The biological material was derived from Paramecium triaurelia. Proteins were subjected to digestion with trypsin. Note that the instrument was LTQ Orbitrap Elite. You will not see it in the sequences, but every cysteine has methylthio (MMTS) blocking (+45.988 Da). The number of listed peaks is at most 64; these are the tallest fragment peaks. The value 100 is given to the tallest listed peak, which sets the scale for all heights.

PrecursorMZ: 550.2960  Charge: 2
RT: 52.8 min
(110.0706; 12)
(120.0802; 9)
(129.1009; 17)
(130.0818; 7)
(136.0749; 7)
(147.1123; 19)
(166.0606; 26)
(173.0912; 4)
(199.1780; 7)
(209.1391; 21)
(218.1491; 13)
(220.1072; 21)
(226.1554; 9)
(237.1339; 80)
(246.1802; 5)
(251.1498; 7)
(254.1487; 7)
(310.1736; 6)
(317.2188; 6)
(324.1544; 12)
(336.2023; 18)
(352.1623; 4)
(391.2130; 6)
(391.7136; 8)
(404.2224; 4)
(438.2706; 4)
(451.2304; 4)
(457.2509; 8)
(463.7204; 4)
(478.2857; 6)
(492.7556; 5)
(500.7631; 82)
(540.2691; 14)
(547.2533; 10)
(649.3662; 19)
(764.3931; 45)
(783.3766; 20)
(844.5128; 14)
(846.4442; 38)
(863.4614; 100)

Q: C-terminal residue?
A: Lysine, K.

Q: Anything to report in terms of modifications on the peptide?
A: Nope.

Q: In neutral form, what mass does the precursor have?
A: By the relation M = (m/z − 1.00728) × 2, M is 1098.577 Da.

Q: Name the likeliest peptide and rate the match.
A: VHVDFGQVAK (99%)

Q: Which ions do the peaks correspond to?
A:
110.0706  H immonium
120.0802  F immonium
129.1009  y1-18
147.1123  y1
209.1391  a2
218.1491  y2
237.1339  b2
317.2188  y3
336.2023  b3
352.1623  internal HVD
451.2304  b4
500.7631  y9(2+)
649.3662  y6
764.3931  y7
783.3766  b7
863.4614  y8

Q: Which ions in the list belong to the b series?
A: b2, b3, b4 and b7.

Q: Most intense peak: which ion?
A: The annotation at m/z 863.4614 is y8, which stands for the last 8 residues (VDFGQVAK), charge 1+.